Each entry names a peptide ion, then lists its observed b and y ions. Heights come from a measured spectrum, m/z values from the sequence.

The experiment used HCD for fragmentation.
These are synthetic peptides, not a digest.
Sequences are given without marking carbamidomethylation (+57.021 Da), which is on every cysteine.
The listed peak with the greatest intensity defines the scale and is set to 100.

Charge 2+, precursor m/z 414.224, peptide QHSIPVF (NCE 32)
166.086 100 <y1>, 265.155 4 <y2>, 266.125 23 <b2>
353.157 19 <b3>, 466.241 48 <b4>, 563.294 7 <b5>

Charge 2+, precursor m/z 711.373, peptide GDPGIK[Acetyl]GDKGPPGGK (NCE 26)
327.130 1 <b4>, 358.208 1 <y4>, 440.214 3 <b5>
455.261 1 <y5>, 491.769 2 <y10²⁺>, 512.283 3 <y6>
548.311 1 <y11²⁺>, 610.320 4 <b6>, 625.349 100 <y13²⁺>
640.378 3 <y7>, 812.426 5 <y9>, 982.532 7 <y10>

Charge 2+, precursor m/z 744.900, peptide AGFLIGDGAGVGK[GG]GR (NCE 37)
129.066 1 <b2>, 175.119 7 <y1>, 232.140 5 <y2>
276.134 74 <b3>, 389.218 17 <b4>, 474.278 3 <y3>
531.300 19 <y4>, 630.368 6 <y5>, 687.390 22 <y6>
758.427 8 <y7>, 815.448 70 <y8>, 930.475 16 <y9>
987.497 100 <y10>, 1100.581 39 <y11>, 1213.665 5 <y12>

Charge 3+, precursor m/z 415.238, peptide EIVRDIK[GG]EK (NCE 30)
147.113 28 <y1>, 276.155 27 <y2>, 451.756 78 <y6²⁺>
501.291 100 <y7²⁺>, 518.293 81 <y3>, 557.833 13 <y8²⁺>
613.330 9 <b5>, 726.414 15 <b6>, 746.404 8 <y5>

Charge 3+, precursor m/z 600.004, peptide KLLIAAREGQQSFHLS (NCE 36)
106.050 1 <y1>, 110.071 100 <immonium H>, 242.186 9 <b2>
355.270 7 <b3>, 356.193 16 <y3>, 468.354 2 <b4>
540.830 2 <b10²⁺>, 590.293 1 <y5>, 604.859 2 <b11²⁺>
630.310 2 <y11²⁺>, 648.375 6 <b12²⁺>, 665.829 6 <y12²⁺>
721.909 4 <b13²⁺>, 722.371 8 <y13²⁺>, 778.913 13 <y14²⁺>
790.439 3 <b14²⁺>, 835.455 6 <y15²⁺>

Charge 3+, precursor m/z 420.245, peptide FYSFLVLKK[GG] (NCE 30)
251.671 2 <y3²⁺>, 261.156 14 <y1>, 311.139 34 <b2>
389.251 71 <y2>, 398.171 31 <b3>, 502.335 100 <y3>
545.239 6 <b4>, 601.403 56 <y4>, 658.324 5 <b5>
714.487 27 <y5>, 861.556 5 <y6>, 948.588 4 <y7>

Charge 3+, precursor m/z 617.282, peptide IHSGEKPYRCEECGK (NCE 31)
147.113 2 <y1>, 204.134 3 <y2>, 251.150 32 <b2>
338.182 4 <b3>, 364.165 4 <y3>, 493.208 1 <y4>
599.753 3 <y9²⁺>, 663.800 8 <y10²⁺>, 743.841 2 <b12²⁺>
756.832 15 <y12²⁺>, 800.348 100 <y13²⁺>, 852.367 2 <b14²⁺>
868.878 4 <y14²⁺>, 1198.498 5 <y9>